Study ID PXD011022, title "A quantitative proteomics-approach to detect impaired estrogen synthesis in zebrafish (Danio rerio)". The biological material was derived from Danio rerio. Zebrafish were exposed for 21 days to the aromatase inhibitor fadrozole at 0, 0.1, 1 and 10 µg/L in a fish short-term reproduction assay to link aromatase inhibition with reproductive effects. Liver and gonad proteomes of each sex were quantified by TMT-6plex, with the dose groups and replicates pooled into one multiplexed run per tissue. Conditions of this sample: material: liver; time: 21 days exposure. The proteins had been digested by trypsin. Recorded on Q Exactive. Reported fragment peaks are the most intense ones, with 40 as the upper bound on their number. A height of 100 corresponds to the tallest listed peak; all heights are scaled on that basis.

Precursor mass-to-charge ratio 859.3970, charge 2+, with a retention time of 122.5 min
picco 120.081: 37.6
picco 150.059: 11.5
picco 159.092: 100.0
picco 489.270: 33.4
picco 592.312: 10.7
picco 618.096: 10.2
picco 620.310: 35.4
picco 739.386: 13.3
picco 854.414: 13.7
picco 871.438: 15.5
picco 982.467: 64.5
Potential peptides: {"[TMT6plex]-VC[Carbamidomethyl]MFSQWIADTM": 0.90}
Mods: a TMT 6/10/11-plex tag on the N-terminus and carbamidomethylation on C2; Formula: C73[13C]4H117N16[15N]O21S3; Precursor mass error: -4.8 ppm; Cleavages seen: 5 of 11; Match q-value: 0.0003; Observed mass: 1716.779 Da; Peptide ends: one end was not made by the enzyme
Fragment ions:
picco 120.081: 37.6 <F immonium>
picco 150.059: 11.5 <y1>
picco 159.092: 100.0 <W immonium>
picco 489.270: 33.4 <b2>
picco 592.312: 10.7 <a3>
picco 618.096: 10.2 <unknown>
picco 620.310: 35.4 <b3>
picco 739.386: 13.3 <unknown>
picco 854.414: 13.7 <b5>
picco 871.438: 15.5 <unknown>
picco 982.467: 64.5 <b6>